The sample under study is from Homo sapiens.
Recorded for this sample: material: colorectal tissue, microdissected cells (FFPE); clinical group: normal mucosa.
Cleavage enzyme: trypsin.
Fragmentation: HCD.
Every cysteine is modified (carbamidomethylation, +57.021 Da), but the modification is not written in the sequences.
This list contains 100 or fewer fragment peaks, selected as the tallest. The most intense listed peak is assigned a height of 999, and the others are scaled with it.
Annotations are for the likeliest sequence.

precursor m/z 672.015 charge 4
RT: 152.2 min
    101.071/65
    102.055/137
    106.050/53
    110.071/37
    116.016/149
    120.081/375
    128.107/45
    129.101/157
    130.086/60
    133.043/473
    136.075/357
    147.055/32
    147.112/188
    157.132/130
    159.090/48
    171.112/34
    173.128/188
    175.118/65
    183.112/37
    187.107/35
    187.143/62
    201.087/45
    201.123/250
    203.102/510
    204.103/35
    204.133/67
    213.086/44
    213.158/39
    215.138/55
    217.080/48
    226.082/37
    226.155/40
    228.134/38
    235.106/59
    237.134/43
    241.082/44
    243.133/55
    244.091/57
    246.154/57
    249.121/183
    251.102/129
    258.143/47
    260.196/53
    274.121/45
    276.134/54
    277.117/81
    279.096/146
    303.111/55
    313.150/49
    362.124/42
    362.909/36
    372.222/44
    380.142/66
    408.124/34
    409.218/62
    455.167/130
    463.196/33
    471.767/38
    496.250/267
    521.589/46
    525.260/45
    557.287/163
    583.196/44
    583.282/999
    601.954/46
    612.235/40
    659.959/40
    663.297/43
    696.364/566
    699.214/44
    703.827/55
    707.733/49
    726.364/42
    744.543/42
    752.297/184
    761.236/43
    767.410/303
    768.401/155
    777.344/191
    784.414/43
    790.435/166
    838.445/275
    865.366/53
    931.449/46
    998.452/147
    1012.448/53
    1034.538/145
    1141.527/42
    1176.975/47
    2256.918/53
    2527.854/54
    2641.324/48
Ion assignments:
y5: 583.282
y6: 696.364
imm(C(cam)): 133.043
imm(Y): 136.075
y7: 767.410
y8: 838.445
y4: 496.250
b2: 279.096
imm(E): 102.055
a2: 251.102
b3: 380.142
y1: 175.118
imm(Q): 101.071
y3: 409.218
y2: 246.154
int. CAA: 303.111
Proposed peptide: YDTCNCQNNEDCLCAALSSYAR
P(correct): 0.90
Other candidates: none in contention
Mods: only the fixed ones | Molecular formula: C105H161N33O42S4 | Precursor neutral mass: 2684.031 Da